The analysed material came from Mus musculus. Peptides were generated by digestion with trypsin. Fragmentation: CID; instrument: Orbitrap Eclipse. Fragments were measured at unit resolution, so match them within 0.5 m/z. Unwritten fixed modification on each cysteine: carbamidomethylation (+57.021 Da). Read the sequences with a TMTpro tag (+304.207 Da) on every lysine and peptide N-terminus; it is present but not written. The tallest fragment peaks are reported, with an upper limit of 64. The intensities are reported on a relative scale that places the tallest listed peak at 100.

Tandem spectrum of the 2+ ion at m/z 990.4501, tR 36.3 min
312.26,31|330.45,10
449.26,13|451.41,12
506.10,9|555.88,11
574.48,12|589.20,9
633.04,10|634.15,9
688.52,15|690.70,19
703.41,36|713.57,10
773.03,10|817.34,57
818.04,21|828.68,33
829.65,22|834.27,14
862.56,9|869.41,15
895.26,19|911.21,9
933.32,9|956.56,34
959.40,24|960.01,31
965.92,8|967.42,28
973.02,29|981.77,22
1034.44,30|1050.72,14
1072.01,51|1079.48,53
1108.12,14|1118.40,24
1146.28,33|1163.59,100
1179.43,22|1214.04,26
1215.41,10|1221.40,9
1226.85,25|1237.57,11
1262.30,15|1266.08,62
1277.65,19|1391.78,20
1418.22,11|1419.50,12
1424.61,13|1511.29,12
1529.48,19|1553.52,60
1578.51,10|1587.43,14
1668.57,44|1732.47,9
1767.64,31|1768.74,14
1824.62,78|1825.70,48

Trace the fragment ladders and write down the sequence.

The 2+ precursor ion, m/z 990.4501, has neutral mass 1978.886 Da.

y-ion ladder, read starting at the C-terminus, from H2O plus a proton (19.018):
y 312.26: +293.24 = a mass that would fit H + R
y 703.41: +391.15 = a gap that this step does not resolve
y 817.34: +113.93 = N
y 1118.40: +301.06 = a mass that would fit D + W
MH+ - last y ion: 861.49 = a gap that this step does not resolve

Reading from the N-terminal end, the b series starts at a proton (1.007):
b 862.56: +861.55 = a gap that this step does not resolve
b 933.32: +70.76 = A
b 1034.44: +101.12 = T
b 1163.59: +129.15 = E
b 1277.65: +114.06 = N
b 1424.61: +146.96 = F
b 1553.52: +128.91 = E
b 1668.57: +115.05 = D
b 1767.64: +99.07 = V
b 1824.62: +56.98 = G
How far from the last b ion to MH+ minus water? 137.26 = H

These singly charged ions give only part of the sequence: <861.55>ATENFEDVGH.

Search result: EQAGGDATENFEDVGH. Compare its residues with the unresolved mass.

(tmtpro)-EQAGGD accounts for the 861.55 gap (calc. 861.415).
Total: 1978.883 Da calculated, 1978.886 Da from the precursor.

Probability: 0.99
Peak identities:
312.26: y3
703.41: y6
817.34: y7
1118.40: y10
862.56: b6
933.32: b7
1034.44: b8
1163.59: b9
1277.65: b10
1424.61: b11
1553.52: b12
1668.57: b13
1767.64: b14
1824.62: b15
1215.41: y11-H2O
1529.48: y15-NH3
834.27: a6
1768.74: b14 isotope
1825.70: b15 isotope